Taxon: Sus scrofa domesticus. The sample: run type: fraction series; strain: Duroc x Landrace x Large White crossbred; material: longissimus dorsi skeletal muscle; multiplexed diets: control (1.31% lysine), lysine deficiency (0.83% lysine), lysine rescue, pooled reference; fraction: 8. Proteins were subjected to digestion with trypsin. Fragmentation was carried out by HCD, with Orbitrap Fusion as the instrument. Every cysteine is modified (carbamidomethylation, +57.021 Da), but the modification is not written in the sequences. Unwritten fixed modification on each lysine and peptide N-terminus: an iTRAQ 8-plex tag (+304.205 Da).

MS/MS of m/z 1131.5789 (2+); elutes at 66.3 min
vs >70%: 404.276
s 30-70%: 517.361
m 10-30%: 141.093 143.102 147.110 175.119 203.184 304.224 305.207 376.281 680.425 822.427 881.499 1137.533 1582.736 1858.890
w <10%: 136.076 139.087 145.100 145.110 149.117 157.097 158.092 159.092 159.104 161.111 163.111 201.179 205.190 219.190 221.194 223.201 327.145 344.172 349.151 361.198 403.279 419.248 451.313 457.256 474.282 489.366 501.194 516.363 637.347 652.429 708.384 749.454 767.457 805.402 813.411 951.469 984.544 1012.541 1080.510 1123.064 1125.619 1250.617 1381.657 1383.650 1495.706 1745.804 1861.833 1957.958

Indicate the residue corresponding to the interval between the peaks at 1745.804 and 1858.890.
Gap of 113.086 observed, consistent with residue mass 113.084 for leucine or isoleucine (L/I).

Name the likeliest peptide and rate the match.
VLYSNMLGEENAYLWR [almost certain, 99%]

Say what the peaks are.
175.119  y1
361.198  y2
474.282  y3
637.347  y4
708.384  y5
822.427  y6
951.469  y7
1080.510  y8
1137.533  y9
1250.617  y10
1381.657  y11
1495.706  y12
1582.736  y13
1745.804  y14
1858.890  y15
404.276  b1
517.361  b2
680.425  b3
767.457  b4
881.499  b5
1012.541  b6
1125.619  b7
158.092  y1-NH3
344.172  y2-NH3
457.256  y3-NH3
805.402  y6-NH3
749.454  b4-H2O
376.281  a1
489.366  a2
652.429  a3
984.544  a6
1123.064  prec-NH3(2+)
349.151  internal NAY
136.076  immonium Y
159.092  immonium W

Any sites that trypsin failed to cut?
Missed sites: 0.

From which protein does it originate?
Solute carrier family 25 member 3 (SLC25A3, A0A287BGP7), residues 191 to 206 (not unique: other genes encoding it, 6).

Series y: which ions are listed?
y1, y2, y3, y4, y5, y6, y7, y8, y9, y10, y11, y12, y13, y14 and y15.